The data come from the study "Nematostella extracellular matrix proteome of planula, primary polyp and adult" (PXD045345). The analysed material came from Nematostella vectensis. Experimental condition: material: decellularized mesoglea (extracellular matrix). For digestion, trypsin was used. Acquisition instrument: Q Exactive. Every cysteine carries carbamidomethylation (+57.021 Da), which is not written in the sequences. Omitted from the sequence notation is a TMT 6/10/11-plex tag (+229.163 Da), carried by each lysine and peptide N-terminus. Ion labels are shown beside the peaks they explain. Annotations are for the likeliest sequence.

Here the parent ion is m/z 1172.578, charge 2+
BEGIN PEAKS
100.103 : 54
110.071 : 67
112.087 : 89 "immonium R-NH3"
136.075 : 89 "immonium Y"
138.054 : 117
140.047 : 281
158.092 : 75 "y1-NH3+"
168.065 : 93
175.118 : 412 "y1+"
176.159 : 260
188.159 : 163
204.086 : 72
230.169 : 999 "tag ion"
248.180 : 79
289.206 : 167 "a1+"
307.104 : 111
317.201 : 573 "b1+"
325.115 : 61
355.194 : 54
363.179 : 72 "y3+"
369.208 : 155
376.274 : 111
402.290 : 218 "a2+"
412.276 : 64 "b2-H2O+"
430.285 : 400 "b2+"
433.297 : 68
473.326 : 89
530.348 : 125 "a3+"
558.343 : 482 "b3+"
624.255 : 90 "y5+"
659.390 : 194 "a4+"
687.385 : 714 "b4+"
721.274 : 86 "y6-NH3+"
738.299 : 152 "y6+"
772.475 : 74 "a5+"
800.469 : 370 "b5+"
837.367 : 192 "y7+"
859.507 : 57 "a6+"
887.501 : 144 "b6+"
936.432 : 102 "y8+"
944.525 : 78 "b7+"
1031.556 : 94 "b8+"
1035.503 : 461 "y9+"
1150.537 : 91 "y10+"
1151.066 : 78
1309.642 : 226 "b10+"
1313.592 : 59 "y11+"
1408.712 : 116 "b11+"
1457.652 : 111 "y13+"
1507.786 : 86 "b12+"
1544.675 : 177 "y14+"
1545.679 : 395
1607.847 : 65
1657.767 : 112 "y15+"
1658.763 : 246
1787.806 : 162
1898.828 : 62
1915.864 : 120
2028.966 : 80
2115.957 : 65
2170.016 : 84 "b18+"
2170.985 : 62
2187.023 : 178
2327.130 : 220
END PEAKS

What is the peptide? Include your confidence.
1. SLQELSGSYDVVVNCTGMR: 99%

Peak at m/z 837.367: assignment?
m/z 837.367, ion y7+, the last 7 residues (VNCTGMR), charge 1+.

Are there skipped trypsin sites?
Zero missed sites.

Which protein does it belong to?
FAD dependent oxidoreductase domain-containing protein (NEMVEDRAFT_v1g165808, A7S323), residues 169 to 187.